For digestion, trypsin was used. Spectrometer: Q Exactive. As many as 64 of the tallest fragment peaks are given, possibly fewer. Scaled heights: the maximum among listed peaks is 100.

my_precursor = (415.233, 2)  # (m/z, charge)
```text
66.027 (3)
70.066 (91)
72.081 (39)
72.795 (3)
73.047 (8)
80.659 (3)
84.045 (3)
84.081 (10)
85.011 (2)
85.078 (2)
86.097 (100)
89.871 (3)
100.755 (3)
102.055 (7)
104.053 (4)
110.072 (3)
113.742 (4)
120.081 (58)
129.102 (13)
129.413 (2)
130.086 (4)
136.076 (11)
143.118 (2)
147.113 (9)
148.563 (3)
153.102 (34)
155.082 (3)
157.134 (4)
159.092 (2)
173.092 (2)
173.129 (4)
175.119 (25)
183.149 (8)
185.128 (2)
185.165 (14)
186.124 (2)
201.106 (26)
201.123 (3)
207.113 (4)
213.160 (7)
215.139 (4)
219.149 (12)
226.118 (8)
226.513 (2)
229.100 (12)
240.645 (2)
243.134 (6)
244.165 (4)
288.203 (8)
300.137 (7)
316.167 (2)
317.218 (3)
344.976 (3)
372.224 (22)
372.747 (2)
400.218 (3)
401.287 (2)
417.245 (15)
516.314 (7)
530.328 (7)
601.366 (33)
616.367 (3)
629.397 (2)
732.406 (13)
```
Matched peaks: imm. P at 70.066 | imm. E-H2O at 84.045 | imm. L/I at 86.097 | imm. E at 102.055 | imm. M at 104.053 | internal AI-CO at 157.134 | y(1) at 175.119 | internal AI at 185.128 | a(2) at 201.106 | internal LE-CO at 215.139 | b(2) at 229.100 | internal LE at 243.134 | b(3) at 300.137 | internal MAI at 316.167 | y(3)-NH3 at 400.218 | y(3) at 417.245 | y(4) at 530.328 | y(5) at 601.366 | y(6) at 732.406
What it could be:
1. PMAILER	95%
Modifications: none
Formula: C36H64N10O10S
Monoisotopic mass: 828.4528 Da
Bonds covered: 5 of 6
Neutral mass: 828.451 Da
Stretches of unproven order: L5-E6